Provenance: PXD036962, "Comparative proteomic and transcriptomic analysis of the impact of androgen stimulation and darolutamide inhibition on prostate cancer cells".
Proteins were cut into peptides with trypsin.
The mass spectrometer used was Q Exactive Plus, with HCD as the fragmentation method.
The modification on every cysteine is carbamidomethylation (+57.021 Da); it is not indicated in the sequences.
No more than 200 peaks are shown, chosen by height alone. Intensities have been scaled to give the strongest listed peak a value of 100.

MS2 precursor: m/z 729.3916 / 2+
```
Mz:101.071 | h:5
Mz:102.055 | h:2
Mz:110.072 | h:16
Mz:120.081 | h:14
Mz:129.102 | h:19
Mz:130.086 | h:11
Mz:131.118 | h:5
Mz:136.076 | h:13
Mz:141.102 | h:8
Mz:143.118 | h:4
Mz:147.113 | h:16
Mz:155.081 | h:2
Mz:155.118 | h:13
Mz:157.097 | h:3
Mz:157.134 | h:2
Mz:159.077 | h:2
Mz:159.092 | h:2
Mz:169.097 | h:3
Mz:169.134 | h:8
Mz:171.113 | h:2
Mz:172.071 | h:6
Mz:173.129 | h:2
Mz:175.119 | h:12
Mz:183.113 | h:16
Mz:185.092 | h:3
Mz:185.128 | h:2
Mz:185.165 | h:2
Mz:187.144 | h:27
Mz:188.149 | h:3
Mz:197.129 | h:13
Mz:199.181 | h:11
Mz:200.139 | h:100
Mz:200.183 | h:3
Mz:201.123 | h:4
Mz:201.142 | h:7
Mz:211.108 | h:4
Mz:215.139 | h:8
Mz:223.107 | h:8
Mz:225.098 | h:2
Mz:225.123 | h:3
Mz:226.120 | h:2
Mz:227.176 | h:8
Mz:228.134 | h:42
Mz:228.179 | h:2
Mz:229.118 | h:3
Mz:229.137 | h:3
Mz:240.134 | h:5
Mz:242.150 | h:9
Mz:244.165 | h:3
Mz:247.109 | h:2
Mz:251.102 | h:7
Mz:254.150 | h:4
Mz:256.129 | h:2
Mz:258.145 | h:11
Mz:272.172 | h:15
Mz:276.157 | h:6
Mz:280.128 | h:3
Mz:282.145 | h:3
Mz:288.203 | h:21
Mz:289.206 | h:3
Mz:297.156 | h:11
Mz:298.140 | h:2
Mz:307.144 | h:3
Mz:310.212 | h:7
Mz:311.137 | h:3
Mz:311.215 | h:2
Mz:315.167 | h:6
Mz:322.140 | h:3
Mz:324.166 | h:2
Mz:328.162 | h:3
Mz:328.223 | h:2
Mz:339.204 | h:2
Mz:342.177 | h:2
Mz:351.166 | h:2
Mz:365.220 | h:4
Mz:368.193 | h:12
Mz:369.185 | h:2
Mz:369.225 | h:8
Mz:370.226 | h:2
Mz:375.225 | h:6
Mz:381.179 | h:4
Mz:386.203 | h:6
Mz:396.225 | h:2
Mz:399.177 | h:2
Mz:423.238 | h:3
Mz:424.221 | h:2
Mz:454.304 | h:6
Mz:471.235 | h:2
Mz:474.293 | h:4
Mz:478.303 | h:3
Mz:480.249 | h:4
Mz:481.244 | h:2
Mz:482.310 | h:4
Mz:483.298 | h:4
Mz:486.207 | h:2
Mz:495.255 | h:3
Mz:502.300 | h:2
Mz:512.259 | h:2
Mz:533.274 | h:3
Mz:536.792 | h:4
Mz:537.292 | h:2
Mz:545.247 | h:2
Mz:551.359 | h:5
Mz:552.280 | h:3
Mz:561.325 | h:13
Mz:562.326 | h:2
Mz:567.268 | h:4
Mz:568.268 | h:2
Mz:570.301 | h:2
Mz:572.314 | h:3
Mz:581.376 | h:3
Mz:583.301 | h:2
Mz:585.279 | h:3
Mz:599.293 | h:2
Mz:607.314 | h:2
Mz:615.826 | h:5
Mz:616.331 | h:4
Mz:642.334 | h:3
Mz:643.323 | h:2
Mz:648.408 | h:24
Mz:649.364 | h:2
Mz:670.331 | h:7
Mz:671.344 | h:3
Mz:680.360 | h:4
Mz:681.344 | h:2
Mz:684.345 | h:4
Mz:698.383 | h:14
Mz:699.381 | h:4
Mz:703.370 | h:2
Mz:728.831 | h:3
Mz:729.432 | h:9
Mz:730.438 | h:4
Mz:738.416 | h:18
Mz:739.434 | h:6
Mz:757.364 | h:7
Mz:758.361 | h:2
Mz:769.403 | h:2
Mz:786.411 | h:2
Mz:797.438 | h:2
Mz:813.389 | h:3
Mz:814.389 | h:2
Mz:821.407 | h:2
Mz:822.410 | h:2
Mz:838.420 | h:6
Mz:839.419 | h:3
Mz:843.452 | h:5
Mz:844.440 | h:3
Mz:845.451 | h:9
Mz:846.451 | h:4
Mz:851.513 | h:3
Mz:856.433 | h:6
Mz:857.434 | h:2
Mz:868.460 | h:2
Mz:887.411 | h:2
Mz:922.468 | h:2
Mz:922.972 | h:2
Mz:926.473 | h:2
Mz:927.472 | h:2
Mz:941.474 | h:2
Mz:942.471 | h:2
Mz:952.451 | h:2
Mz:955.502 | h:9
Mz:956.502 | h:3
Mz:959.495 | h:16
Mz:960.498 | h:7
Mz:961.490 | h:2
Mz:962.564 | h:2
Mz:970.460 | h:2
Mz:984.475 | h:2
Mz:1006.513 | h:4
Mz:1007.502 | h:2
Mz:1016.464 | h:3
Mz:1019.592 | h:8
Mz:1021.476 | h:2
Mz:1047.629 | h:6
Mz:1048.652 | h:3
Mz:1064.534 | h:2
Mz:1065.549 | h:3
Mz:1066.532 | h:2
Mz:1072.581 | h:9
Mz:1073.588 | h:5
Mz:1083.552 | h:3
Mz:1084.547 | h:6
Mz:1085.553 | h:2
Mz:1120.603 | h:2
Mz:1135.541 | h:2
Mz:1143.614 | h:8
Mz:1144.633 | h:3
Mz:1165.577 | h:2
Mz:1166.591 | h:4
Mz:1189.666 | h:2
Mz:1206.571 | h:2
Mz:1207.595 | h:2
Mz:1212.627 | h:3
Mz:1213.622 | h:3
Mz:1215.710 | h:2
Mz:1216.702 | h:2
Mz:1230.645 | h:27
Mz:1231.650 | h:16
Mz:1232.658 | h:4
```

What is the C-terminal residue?
Lysine, written K.

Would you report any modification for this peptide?
No, none to report.

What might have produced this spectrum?
NISAINFHSVVEK [near certain]

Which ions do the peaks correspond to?
200.139 a2 | 228.134 b2 | 1230.645 y11 | 129.102 y1-H2O | 959.495 y8 | 1231.650 y11 13C | 147.113 y1 | 110.072 immonium H | 183.113 int(IS-H2O) | 698.383 y6 | 120.081 immonium F | 561.325 y5 | 368.193 b4-H2O | 297.156 b3-H2O | 130.086 y1-NH3 | 258.145 y2-H2O | 1072.581 y9 | 845.451 y7 | 1143.614 y10 | 201.142 a2 13C | 960.498 y8 13C | 375.225 y3 | 276.157 y2 | 386.203 b4 | 315.167 b3 | 1073.588 y9 13C | 615.826 y11^2 | 480.249 y8^2 | 474.293 y4 | 699.381 y6 13C | 211.108 b2-NH3 | 846.451 y7 13C | 616.331 y11^2 13C | 536.792 y9^2 | 201.123 int(IS) | 1232.658 y11 13C2 | 229.118 int(VE) | 533.274 b10-H2O^2 | 1065.549 b10-H2O | 1212.627 y11-H2O | 572.314 y10^2 | 1213.622 y11-H2O 13C | 423.238 int(HSVV) | 229.137 b2 13C | 1083.552 b10 | 486.207 int(NFHS) | 173.129 int(IS-CO) | 225.098 int(HS) | 562.326 y5 13C | 157.134 int(AI-CO) | 102.055 immonium E | 324.166 int(HSV) | 298.140 b3-NH3 | 399.177 int(NFH) | 471.235 int(FHSV) | 942.471 y8-NH3 | 159.077 int(SA) | 185.128 int(AI) | 512.259 int(INFH) | 1066.532 b10-NH3 | 583.301 b11-NH3^2 | 537.292 y9^2 13C | 941.474 y8-H2O | 607.314 y11-NH3^2

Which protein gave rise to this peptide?
Protein TASOR (TASOR, Q9UK61), residues 544 to 556.

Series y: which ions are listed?
y1, y2, y3, y4, y5, y6, y7, y8, y9, y10 and y11.

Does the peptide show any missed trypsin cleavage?
Zero missed sites.